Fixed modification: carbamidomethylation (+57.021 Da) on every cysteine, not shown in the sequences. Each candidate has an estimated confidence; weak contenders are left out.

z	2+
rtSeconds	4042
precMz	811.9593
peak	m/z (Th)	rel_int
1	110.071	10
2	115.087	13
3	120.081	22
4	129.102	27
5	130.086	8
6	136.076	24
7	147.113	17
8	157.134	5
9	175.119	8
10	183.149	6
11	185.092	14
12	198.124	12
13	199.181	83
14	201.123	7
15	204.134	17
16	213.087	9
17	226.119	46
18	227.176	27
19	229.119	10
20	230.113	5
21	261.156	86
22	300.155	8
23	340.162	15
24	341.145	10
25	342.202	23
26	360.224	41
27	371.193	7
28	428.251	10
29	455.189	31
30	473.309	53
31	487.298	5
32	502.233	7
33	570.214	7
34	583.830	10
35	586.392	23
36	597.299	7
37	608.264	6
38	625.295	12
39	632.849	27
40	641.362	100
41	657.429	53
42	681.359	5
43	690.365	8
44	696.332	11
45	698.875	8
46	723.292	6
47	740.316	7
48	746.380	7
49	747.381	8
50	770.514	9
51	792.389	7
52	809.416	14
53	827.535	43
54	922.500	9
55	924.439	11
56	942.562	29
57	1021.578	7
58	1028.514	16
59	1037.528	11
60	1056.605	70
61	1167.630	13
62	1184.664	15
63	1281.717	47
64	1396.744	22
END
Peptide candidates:
  IIDPQNDGIAILVGGK	99%
Mods: none | Elemental formula: C72H123N19O23 | Error: +0.1 ppm | Cleavages seen: 14 of 15 | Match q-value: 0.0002 | Cleavage: one end was not made by the enzyme | Order not fixed by the main ion series: none
Fragment annotation:
129.102,y1-H2O
130.086,y1-NH3
147.113,y1
185.092,DP-CO internal
198.124,PQ-CO internal
199.181,a2
201.123,ID-CO internal
204.134,y2
213.087,DP internal
226.119,PQ internal
227.176,b2
229.119,ID internal
261.156,y3
340.162,PQN internal
341.145,DPQ internal
342.202,b3
360.224,y4
455.189,DPQN internal
473.309,y5
583.830,y12-H2O^2
586.392,y6
625.295,PQNDGI internal
632.849,y13-NH3^2
641.362,y13^2
657.429,y7
681.359,b6
690.365,y14-NH3^2
698.875,y14^2
770.514,y8
827.535,y9
942.562,y10
1037.528,b10
1056.605,y11
1167.630,y12-NH3
1184.664,y12
1281.717,y13
1396.744,y14

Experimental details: Cleaved with trypsin. Spectra were recorded on Orbitrap Exploris 480 using HCD fragmentation.